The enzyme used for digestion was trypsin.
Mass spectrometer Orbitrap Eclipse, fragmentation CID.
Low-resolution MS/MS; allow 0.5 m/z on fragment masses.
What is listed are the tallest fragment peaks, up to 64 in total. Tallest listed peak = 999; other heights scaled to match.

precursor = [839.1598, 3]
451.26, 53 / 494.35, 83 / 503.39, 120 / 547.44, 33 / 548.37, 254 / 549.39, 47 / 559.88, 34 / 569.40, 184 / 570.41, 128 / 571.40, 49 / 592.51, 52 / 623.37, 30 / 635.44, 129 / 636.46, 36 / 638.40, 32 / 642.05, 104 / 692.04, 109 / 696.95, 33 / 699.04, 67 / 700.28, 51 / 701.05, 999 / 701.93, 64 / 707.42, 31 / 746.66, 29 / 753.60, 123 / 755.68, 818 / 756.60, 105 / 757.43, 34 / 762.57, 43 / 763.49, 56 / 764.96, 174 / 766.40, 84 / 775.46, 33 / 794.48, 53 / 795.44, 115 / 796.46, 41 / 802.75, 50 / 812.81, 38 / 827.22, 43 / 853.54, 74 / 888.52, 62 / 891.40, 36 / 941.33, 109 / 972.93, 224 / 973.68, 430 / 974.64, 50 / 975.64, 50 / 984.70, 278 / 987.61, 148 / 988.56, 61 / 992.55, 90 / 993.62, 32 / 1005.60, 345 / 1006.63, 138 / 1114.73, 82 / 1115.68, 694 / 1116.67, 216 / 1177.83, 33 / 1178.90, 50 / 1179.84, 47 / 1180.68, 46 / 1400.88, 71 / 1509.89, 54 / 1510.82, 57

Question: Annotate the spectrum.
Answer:
y(1) 451.26
y(2) 548.37
y(3) 635.44
y(4) 763.49
y(5) 891.40
y(6) 992.55
y(10) 1400.88
y(10)(2+) 701.05
y(11)(2+) 764.96
b(4) 775.46
b(5) 888.52
b(6) 987.61
b(6)(2+) 494.35
b(7) 1115.68
b(11)(2+) 762.57
b(14)(2+) 941.33
b(15)(2+) 984.70
y(10)-H2O(2+) 692.04
y(11)-H2O 1510.82
b(10)-H2O(2+) 696.95
b(11)-H2O(2+) 753.60
a(2) 503.39
y(2) iso1 549.39
y(3) iso1 636.46
b(6) iso1 988.56
y(6) iso1 993.62
b(7) iso1 1116.67

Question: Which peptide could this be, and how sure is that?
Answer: (+304.21)-LLEDLVQPPTITQQSPK(+304.21) (prob. 99%)

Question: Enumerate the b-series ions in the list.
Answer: b4, b5, b6, b7, b11, b14 and b15.